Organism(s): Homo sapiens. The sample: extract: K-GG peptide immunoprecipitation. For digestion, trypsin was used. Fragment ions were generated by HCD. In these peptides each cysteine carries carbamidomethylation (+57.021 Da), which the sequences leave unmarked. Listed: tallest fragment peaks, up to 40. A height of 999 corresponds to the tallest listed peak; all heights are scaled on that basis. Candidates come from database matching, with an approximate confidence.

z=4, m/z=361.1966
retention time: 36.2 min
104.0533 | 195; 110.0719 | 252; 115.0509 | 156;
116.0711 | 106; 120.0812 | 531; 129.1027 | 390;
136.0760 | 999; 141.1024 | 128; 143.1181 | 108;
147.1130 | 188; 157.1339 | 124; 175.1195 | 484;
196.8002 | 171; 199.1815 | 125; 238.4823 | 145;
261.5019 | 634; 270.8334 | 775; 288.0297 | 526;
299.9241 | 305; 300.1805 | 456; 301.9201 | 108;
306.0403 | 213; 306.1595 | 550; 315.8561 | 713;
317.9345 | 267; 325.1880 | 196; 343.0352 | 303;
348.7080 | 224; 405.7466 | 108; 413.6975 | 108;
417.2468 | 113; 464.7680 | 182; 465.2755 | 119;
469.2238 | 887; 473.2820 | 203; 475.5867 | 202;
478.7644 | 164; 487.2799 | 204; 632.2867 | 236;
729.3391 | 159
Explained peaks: imm Y at 136.0760, y3 at 469.2238, b6 3+ at 270.8334, y2 at 306.1595, imm F at 120.0812, y1 at 175.1195, b4-NH3 2+ at 300.1805, y4 at 632.2867, b5-NH3 2+ at 348.7080, b7 2+ at 487.2799, b7 3+ at 325.1880, imm M at 104.0533, b7-NH3 2+ at 478.7644, y5 at 729.3391, b5 3+ at 238.4823, y6 2+ at 413.6975, b6 2+ at 405.7466
Call: RRRFPPYYMR
Probability correct: 99%
Mods: none
Chemical formula: C66H100N22O13S
Monoisotopic mass: 1440.7561 Da
Error: +0.8 ppm
Cleavages seen: 6 of 9
Source protein: Y-box-binding protein 1 (YBX1, P67809)
Order taken from the database: R1-F4